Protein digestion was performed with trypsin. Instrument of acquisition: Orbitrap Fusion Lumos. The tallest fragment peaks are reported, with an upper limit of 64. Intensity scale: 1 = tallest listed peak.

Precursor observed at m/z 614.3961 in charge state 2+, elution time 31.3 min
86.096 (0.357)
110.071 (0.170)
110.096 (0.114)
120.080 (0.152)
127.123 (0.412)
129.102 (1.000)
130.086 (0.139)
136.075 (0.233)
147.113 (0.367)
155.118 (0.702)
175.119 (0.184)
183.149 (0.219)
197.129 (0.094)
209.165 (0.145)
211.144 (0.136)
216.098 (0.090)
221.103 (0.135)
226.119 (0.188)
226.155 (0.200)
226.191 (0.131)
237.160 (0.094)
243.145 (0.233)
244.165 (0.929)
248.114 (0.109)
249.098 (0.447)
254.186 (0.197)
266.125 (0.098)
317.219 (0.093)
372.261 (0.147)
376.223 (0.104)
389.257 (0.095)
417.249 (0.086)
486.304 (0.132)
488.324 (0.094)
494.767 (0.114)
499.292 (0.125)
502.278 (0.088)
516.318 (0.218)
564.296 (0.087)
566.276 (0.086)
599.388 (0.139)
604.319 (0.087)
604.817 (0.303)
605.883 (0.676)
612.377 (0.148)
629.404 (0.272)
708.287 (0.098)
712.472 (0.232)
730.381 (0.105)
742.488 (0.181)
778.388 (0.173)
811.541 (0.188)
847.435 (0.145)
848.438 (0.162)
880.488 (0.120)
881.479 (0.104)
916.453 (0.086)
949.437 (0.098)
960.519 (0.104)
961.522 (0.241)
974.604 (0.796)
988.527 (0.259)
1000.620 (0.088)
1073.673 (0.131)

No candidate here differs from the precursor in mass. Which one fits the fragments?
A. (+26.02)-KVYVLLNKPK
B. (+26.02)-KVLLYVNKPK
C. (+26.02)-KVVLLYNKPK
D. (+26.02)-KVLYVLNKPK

A

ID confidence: 90%
What each peak is:
ion	m/z
L/I immonium	86.096
a1	127.123
y1-H2O	129.102
y1-NH3	130.086
Y immonium	136.075
y1	147.113
b1	155.118
y2-H2O	226.155
a2	226.191
b2-NH3	237.160
internal NK	243.145
y2	244.165
b2	254.186
y3	372.261
internal YVL	376.223
a3	389.257
b3	417.249
y4	486.304
a4	488.324
b4-NH3	499.292
b4	516.318
y5	599.388
p-NH3++	605.883
b5-NH3	612.377
b5	629.404
y6	712.472
b6	742.488
y7	811.541
y8	974.604
y9	1073.673